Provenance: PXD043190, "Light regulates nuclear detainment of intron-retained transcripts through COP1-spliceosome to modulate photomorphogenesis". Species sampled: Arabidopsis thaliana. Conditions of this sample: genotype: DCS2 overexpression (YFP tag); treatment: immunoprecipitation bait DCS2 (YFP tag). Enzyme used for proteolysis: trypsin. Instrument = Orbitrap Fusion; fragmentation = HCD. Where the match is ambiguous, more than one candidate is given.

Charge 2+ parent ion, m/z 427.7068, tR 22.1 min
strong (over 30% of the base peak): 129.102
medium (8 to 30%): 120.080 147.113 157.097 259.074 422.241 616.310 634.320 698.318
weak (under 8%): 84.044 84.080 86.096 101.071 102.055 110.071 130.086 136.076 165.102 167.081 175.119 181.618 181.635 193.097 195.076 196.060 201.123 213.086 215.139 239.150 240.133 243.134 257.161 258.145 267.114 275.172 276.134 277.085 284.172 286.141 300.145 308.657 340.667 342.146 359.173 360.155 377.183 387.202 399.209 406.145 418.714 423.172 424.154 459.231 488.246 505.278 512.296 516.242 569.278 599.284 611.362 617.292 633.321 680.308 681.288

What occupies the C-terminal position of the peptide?
K, lysine.

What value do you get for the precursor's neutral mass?
The value is 853.399 Da, the product of (m/z − 1.00728) and 2.

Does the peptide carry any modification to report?
Yes, modified as follows: oxidation on M4.

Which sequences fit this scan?
GVEM[+15.9949]FQK (99%)

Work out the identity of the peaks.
{"y1": 147.113, "y2": 275.172, "y3": 422.241, "y4": 569.278, "y5": 698.318, "b2": 157.097, "b3": 286.141, "y1-NH3": 130.086, "y2-H2O": 257.161, "y4-CH4SO": 505.278, "y5-CH4SO": 634.320, "y5-H2O": 680.308, "y5-NH3": 681.288, "b5-CH4SO": 516.242, "a2": 129.102, "a3": 258.145, "internal EM[+15.9949]-H2O": 259.074, "internal FQ": 276.134, "internal EM[+15.9949]": 277.085, "internal EM[+15.9949]F-H2O": 406.145, "internal M[+15.9949]FQ": 423.172, "internal EM[+15.9949]F": 424.154, "imm E-H2O": 84.044, "imm K-NH3": 84.080, "imm Q": 101.071, "imm E": 102.055, "imm F": 120.080}

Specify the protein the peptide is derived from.
Elongation factor Tu, chloroplastic (TUFA, P17745), residues 335 to 341; number of other genes with the same peptide: 1.

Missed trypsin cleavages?
There are none.

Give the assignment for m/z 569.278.
The peak at m/z 569.278 is assigned to y4, which represents the last 4 residues (MFQK), charge 1+.

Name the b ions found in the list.
b2 and b3.